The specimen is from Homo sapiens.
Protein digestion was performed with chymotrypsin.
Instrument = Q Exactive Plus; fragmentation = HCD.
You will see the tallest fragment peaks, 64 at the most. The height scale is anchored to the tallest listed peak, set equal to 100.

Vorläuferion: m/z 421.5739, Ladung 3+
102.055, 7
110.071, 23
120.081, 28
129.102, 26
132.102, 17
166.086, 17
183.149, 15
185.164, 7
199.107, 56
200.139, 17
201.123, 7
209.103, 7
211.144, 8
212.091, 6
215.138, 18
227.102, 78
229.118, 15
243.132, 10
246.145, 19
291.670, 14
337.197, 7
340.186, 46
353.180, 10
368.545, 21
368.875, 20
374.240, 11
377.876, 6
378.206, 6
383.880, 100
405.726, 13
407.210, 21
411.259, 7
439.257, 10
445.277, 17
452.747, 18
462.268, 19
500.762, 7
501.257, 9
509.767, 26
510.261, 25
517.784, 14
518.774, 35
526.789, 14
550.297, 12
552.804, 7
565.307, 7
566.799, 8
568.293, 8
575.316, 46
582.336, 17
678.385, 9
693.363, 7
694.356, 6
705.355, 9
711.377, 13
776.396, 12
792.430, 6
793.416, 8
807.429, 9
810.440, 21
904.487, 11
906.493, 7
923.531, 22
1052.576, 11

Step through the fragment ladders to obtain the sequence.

Neutral precursor mass: 1261.700 Da, from m/z 421.5739 at charge 3+.

The y ladder begins at 19.018 (water plus a proton) and is read from the C-terminus:
y1 132.102: +113.084 = L/I
y2 246.145: +114.043 = N
y3 374.240: +128.095 = K
y4 445.277: +71.037 = A
y5 582.336: +137.059 = H
y6 711.377: +129.041 = E
y7 810.440: +99.063 = V
y8 923.531: +113.091 = L/I
y9 1052.576: +129.045 = E
Remaining mass between the last y ion and MH+: 210.13 = a gap (could be L/I + P, in either order)

Stepping through the b ions from the N-terminus, beginning from a proton (1.007):
b2 211.144: +210.137 = a gap (could be L/I + P, in either order)
b3 340.186: +129.042 = E

Result: [210.137 Da]ELVEHAKNL, incomplete where a mass is shown. Each L may be isoleucine.

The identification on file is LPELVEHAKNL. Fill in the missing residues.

210.137 = LP (calculated 210.137)
Whole peptide: calculated 1261.703 Da, measured 1261.700.

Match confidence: very high
Explained peaks:
102.055,Imm-E
110.071,Imm-H
132.102,y1
183.149,a2
211.144,b2
229.118,y2-NH3
246.145,y2
291.670,y5²⁺
337.197,internal HAK
340.186,b3
374.240,y3
383.880,y10³⁺
405.726,y7²⁺
439.257,internal PELV
445.277,y4
462.268,y8²⁺
517.784,y9-H2O²⁺
526.789,y9²⁺
565.307,y5-NH3
566.799,y10-NH3²⁺
568.293,internal PELVE
575.316,y10²⁺
582.336,y5
693.363,y6-H2O
694.356,y6-NH3
705.355,internal PELVEH
711.377,y6
792.430,y7-H2O
793.416,y7-NH3
810.440,y7
923.531,y8
1052.576,y9